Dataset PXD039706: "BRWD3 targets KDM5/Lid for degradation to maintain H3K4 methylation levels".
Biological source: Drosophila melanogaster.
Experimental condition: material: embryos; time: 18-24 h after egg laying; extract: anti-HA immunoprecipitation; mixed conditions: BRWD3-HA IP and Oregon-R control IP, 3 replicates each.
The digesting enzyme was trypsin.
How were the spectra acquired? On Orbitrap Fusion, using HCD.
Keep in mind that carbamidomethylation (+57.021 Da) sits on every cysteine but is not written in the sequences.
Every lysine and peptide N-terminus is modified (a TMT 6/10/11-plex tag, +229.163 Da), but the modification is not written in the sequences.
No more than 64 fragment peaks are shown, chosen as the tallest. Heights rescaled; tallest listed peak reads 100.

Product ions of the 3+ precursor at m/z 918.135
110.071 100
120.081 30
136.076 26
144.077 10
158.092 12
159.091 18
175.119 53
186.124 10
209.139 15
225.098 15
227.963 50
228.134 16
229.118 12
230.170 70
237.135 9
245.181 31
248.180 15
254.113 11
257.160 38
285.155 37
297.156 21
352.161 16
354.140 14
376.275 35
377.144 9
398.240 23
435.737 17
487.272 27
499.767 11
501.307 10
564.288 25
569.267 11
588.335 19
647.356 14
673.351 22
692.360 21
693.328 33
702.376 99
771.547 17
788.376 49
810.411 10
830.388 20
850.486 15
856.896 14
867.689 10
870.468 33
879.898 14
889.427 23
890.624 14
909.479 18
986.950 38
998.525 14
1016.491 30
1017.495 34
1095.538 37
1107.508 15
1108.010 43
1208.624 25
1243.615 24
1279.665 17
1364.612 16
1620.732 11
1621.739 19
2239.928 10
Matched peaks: 120.081 imm(F), 136.076 imm(Y), 158.092 y1-NH3, 159.091 imm(W), 175.119 y1, 230.170 intact tag, 285.155 int. NVA, 297.156 int. PAQ, 377.144 int. FDN, 398.240 int. NVAI, 569.267 y5, 588.335 b3, 702.376 b4, 810.411 y7, 870.468 b6, 909.479 y8, 998.525 b7, 1017.495 y19-NH3^2, 1095.538 y10, 1208.624 y11, 1279.665 y12
Sequence: WTANPAQFDNVAIGEVQLSSGYR
Match confidence: secure
Alternatives: nothing close
PTMs: only the fixed ones
Calculated mass: 2751.3819 Da
Bonds covered: 11 of 22
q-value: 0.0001
Order not fixed by the main ion series: W1-A3, P5-A6, F8-V11, G14-E15, Q17-L18, S19-Y22